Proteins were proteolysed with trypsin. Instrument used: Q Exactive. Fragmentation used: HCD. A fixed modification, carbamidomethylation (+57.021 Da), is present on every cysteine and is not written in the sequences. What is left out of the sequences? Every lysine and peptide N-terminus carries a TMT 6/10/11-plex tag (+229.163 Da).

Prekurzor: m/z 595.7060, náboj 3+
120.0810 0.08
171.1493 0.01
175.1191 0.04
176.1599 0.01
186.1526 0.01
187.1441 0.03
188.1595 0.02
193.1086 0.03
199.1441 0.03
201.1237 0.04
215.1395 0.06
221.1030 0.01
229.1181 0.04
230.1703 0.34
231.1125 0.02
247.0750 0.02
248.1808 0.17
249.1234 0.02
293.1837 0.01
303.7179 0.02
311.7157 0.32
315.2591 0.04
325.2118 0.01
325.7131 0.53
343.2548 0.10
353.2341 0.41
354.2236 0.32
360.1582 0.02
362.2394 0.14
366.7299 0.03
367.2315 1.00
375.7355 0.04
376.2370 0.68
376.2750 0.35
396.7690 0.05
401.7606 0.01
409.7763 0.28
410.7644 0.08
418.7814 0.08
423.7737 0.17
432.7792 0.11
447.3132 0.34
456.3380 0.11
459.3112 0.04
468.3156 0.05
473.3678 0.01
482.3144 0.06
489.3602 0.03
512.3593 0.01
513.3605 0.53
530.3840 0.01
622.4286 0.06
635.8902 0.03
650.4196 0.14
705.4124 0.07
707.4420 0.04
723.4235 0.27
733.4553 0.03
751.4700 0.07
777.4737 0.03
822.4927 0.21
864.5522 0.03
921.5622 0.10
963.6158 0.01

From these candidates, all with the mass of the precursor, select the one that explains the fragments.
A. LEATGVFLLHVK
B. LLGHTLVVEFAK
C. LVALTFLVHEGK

Candidate B: LLGHTLVVEFAK. Matched b and y ions stand at 3 for A, 16 for B and 4 for C.

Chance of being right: 99%
Peaks accounted for: 120.0810 imm. F | 171.1493 internal VV-28 | 187.1441 internal TL-28 | 199.1441 internal VV | 201.1237 internal VE-28 | 215.1395 internal TL | 229.1181 internal VE | 230.1703 intact tag | 315.2591 a1 | 325.7131 b4(2+) | 343.2548 b1 | 367.2315 b5-18(2+) | 376.2370 b5(2+) | 376.2750 y1 | 423.7737 b6-18(2+) | 432.7792 b6(2+) | 447.3132 y2 | 456.3380 b2 | 482.3144 b7(2+) | 513.3605 b3 | 622.4286 a4 | 650.4196 b4 | 705.4124 y4-18 | 723.4235 y4 | 733.4553 b5-18 | 751.4700 b5 | 822.4927 y5 | 864.5522 b6 | 921.5622 y6 | 963.6158 b7